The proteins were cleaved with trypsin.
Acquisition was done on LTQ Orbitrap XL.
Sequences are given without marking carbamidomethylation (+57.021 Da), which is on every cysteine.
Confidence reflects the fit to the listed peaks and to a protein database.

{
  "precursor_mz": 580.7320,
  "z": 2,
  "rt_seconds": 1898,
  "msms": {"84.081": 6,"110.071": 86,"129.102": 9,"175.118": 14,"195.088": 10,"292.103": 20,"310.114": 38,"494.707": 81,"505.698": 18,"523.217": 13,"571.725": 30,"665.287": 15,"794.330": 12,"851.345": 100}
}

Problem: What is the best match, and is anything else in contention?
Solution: DGHGECCGIR, probability 99%

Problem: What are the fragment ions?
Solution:
- y7, 851.345
- imm. H, 110.071
- y8^2, 494.707
- b3, 310.114
- p-18^2, 571.725
- b3-18, 292.103
- y5, 665.287
- y1, 175.118
- y9^2, 523.217
- y6, 794.330
- GH internal, 195.088

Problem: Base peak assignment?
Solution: The peak at m/z 851.345 belongs to y7, i.e. the last 7 residues (GECCGIR), charge 1+.

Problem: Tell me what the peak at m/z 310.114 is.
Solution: It is b3 at m/z 310.114: the first 3 residues (DGH), charge 1+.